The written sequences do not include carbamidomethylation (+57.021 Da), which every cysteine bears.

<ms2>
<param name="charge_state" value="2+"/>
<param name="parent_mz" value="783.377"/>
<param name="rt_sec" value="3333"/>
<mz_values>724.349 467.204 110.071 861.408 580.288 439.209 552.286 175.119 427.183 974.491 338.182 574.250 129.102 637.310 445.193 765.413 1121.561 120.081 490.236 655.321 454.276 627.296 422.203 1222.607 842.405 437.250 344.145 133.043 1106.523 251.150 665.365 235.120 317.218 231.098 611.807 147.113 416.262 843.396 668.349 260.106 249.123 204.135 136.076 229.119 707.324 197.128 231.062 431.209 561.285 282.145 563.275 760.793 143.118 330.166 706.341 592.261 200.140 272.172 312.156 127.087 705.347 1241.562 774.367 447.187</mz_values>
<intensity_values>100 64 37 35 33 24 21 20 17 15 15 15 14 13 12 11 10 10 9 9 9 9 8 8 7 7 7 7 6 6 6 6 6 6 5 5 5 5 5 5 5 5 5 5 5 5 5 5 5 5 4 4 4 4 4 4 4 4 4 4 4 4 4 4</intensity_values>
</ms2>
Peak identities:
  110.071 imm H
  120.081 imm F
  175.119 y1
  229.119 DI internal
  231.062 b2
  235.120 HP internal
  249.123 TF internal
  251.150 LH internal
  312.156 DIT-H2O internal
  330.166 DIT internal
  344.145 b3
  422.203 y8-H2O++
  427.183 b4-H2O
  431.209 y8++
  445.193 b4
  490.236 y5
  561.285 y10++
  574.250 b5-H2O
  592.261 b5
  611.807 y11++
  627.296 y6
  668.349 y12++
  705.347 b6
  706.341 y7-H2O
  707.324 y7-NH3
  724.349 y7
  774.367 parent-H2O++
  842.405 b7
  843.396 y8-H2O
  861.408 y8
  974.491 y9
  1121.561 y10
  1222.607 y11
Hits: {"DDITFLHPHGGNSR": 0.99}
PTMs: none; Calculated monoisotopic mass: 1564.7383 Da; Intensity explained: 56%; Protein match: Retinal guanylyl cyclase 1 (GUCY2D, P55203); Species: Bos taurus

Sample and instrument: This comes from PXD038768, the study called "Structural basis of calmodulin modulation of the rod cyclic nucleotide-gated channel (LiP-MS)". The sample comes from Bos taurus. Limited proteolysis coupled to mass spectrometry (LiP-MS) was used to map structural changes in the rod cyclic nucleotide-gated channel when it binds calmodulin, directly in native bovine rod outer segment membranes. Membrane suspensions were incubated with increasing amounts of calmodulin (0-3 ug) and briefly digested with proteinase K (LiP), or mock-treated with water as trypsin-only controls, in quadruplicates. Experimental condition: material: rod outer segment membranes. Digest: trypsin. Spectra were recorded on Orbitrap Exploris 480 using HCD fragmentation.